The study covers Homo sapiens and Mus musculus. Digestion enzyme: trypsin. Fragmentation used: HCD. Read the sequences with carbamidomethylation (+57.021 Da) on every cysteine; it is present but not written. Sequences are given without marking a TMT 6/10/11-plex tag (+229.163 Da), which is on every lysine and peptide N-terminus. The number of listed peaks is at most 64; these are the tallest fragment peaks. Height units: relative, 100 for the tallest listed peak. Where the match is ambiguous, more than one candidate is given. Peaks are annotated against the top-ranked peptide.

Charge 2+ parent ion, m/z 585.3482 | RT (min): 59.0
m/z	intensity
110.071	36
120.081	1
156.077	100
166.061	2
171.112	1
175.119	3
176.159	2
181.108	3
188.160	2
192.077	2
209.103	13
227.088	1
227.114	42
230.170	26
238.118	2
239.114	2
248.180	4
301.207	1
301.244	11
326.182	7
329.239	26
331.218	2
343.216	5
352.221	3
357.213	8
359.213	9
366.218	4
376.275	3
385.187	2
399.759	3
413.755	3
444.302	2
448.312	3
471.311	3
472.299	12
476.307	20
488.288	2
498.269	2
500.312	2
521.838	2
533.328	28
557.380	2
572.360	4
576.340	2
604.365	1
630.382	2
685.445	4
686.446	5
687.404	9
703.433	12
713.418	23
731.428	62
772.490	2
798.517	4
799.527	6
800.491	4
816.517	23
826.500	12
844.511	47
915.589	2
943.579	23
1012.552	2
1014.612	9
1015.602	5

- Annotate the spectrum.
  110.07 immonium H; 120.08 immonium F; 156.08 y1; 171.11 internal VA; 209.10 y2-H2O; 227.11 y2; 230.17 tag ion; 301.24 a1; 326.18 y3; 329.24 b1; 448.31 a2; 476.31 b2; 533.33 b3; 576.34 prec-H2O 2+; 630.38 b4; 703.43 a5; 713.42 b5-H2O; 731.43 b5; 816.52 a6; 826.50 b6-H2O; 844.51 b6; 915.59 a7; 943.58 b7; 1014.61 b8

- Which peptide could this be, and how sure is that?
  1. VFGPTIVAH (secure)

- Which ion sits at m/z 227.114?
  The peak at m/z 227.114 is y2: the last 2 residues (AH), charge 1+.

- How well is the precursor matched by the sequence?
  Theory gives m/z 585.3476; the error is then +1.0 ppm.

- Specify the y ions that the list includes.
  y1, y2 and y3.

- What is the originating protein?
  Rac GTPase-activating protein 1 (RACGAP1, Q9H0H5, Homo sapiens), residues 499 to 507; it is shared, with other genes numbering 1.